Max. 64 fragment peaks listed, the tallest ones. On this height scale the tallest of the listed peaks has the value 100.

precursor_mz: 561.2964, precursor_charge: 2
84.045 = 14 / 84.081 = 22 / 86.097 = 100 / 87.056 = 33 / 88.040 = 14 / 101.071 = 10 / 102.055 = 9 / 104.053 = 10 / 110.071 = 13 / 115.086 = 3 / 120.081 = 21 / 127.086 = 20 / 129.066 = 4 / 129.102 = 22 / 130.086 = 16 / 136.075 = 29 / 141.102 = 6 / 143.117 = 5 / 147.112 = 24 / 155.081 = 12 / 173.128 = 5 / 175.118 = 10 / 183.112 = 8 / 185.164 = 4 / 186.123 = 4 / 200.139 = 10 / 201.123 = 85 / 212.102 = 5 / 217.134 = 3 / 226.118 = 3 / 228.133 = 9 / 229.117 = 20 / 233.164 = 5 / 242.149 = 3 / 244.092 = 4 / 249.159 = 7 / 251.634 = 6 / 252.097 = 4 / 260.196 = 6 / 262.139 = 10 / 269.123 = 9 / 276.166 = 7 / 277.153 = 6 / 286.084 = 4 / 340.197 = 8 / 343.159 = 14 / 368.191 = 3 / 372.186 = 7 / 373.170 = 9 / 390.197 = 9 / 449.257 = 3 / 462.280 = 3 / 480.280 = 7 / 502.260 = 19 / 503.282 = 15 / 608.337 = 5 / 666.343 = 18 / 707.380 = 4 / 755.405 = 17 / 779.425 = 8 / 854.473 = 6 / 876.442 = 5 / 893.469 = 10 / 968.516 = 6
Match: DLNLYLQDK, probability 0.99
Modifications: none; Elemental formula: C50H80N12O17; Theoretical neutral mass: 1120.5764 Da; Precursor mass error: +1.6 ppm; Bond coverage: 7 of 8; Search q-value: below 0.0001; Protein match: Eukaryotic translation elongation factor 1 epsilon 1 (EEF1E1, A0A671VQ13); Location: 95-103; Taxon: Sparus aurata; Order not shown by the fragments: D1-L2
Fragment ions:
- 86.10: Imm-L/I
- 201.12: a2
- 87.06: Imm-N
- 136.08: Imm-Y
- 147.11: y1
- 129.10: y1-H2O
- 84.08: Imm-K-NH3
- 229.12: b2
- 666.34: y5
- 130.09: y1-NH3
- 503.28: y4
- 88.04: a1
- 84.05: Imm-Q-NH3
- 343.16: b3
- 101.07: Imm-Q
- 262.14: y2
- 893.47: y7
- 200.14: internal-LN-CO
- 373.17: y3-NH3
- 228.13: internal-LN
- 390.20: y3
- 779.43: y6
- 372.19: y3-H2O
- 249.16: internal-LY-CO
- 277.15: internal-LY
- 876.44: y7-NH3
- 244.09: internal-QD
- 242.15: internal-LQ

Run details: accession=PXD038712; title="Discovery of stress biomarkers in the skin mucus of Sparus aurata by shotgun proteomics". Sample origin: Sparus aurata. Sample details: material: skin mucus; treatment: hypoxia. Peptides were produced with trypsin as the protease. The instrument in this experiment was Q Exactive.